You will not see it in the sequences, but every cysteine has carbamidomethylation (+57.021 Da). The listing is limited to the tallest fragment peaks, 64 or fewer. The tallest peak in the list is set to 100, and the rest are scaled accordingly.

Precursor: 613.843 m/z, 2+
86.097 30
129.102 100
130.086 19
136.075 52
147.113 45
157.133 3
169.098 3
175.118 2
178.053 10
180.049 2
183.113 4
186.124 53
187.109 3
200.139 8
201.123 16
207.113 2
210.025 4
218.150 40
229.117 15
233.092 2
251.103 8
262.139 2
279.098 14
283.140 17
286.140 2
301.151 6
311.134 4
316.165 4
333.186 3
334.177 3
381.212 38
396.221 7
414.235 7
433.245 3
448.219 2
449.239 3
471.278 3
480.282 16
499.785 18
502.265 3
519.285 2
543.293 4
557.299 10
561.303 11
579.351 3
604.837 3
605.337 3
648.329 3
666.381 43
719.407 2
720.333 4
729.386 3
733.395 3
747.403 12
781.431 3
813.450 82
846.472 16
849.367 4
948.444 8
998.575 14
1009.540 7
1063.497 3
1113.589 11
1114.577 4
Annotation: 147.113 = y1, 218.150 = y2, 381.212 = y3, 480.282 = y4, 579.351 = y5, 666.381 = y6, 813.450 = y7, 471.278 = y8++, 998.575 = y9, 499.785 = y9++, 1113.589 = y10, 557.299 = y10++, 229.117 = b2, 286.140 = b3, 414.235 = b4, 561.303 = b5, 648.329 = b6, 747.403 = b7, 846.472 = b8, 1009.540 = b9, 129.102 = y1-H2O, 130.086 = y1-NH3, 200.139 = y2-H2O, 396.221 = b4-H2O, 543.293 = b5-H2O, 729.386 = b7-H2O, 201.123 = a2, 719.407 = a7, 604.837 = p-H2O++, 605.337 = p-NH3++, 169.098 = internal SV-H2O, 186.124 = internal GK, 187.109 = internal SV, 301.151 = internal DGK, 316.165 = internal FSV-H2O, 334.177 = internal FSV, 433.245 = internal FSVV, 448.219 = internal DGKF, 449.239 = internal SVVY, 86.097 = Imm-L/I, 136.075 = Imm-Y
Leading candidate: LDGKFSVVYAK, near certain
Mods: none
Elemental formula: C58H91N13O16
Bonds covered: 10 of 10
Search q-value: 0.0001
Taxon: Homo sapiens
Precursor neutral mass: 1225.671 Da

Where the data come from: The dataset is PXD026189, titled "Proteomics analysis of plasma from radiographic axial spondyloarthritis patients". organism=Homo sapiens. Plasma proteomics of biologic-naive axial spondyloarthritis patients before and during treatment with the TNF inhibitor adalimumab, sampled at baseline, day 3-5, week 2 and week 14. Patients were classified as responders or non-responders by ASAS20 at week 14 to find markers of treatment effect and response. Recorded for this sample: material: depleted plasma; treatment: adalimumab; clinical group: axial spondyloarthritis, responder. The peptides come from proteins digested with trypsin. Instrument | Q Exactive HF.